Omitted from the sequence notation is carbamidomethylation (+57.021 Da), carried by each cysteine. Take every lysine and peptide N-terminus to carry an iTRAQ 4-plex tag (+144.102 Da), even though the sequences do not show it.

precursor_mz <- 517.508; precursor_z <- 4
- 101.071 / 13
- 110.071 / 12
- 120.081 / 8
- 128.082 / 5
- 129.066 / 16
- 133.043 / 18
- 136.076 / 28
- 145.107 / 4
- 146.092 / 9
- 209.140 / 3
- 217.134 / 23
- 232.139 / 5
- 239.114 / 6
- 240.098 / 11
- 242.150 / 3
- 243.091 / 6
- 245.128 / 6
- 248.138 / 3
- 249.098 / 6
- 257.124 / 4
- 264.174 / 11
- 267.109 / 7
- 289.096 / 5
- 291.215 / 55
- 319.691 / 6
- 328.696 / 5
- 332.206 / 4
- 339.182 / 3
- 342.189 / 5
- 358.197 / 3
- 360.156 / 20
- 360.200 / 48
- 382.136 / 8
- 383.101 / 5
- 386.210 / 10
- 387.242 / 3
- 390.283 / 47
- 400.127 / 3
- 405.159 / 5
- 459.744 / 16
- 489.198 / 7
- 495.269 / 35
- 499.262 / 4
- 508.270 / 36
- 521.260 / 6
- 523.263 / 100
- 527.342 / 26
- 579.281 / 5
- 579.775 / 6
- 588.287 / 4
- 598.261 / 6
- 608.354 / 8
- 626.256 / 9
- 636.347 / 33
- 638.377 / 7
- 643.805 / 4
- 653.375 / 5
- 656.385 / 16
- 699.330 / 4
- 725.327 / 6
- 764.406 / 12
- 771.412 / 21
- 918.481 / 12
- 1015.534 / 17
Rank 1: SQYLQQCPFDEHVK (confidence 99%)
Chemical formula: C86[13C]6H139N23[15N]2O27S
Matched intensity: 89%
Cleavages seen: 13 of 13
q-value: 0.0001
Protein match: Albumin (ALB, P02769)
Position in protein: 52-65
Precursor neutral mass: 2066.003 Da
Termini: one end was not made by the enzyme
Order not fixed by the main ion series: none
Fragment annotation: 101.07: immonium Q, 110.07: immonium H, 120.08: immonium F, 133.04: immonium C(cam), 136.08: immonium Y, 217.13: PF-CO internal, 232.14: b1, 239.11: EH-CO internal, 242.15: LQ internal, 245.13: PF internal, 249.10: EH-H2O internal, 257.12: QQ internal, 264.17: y3++, 267.11: EH internal, 289.10: QC internal, 291.22: y1, 319.69: y4-H2O++, 328.70: y4++, 332.21: a2, 339.18: y7+++, 342.19: b2-H2O, 360.16: PFD internal, 360.20: b2, 382.14: DEH internal, 386.21: y5++, 390.28: y2, 405.16: CPF internal, 459.74: y6++, 489.20: PFDE internal, 495.27: a3, 499.26: y7-H2O++, 508.27: y7++, 523.26: b3, 527.34: y3, 579.28: y8-H2O++, 579.78: y8-NH3++, 588.29: y8++, 608.35: a4, 626.26: PFDEH internal, 636.35: b4, 638.38: y4-H2O, 643.81: y9-NH3++, 656.39: y4, 725.33: PFDEHV internal, 764.41: b5, 771.41: y5, 918.48: y6, 1015.53: y7

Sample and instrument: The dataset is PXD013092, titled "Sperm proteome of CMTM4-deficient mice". Derived from Mus musculus. Sample details: material: sperm; itraq mix: Cmtm4 knockout and wild type. Protein digestion was performed with trypsin. The data come from Q Exactive.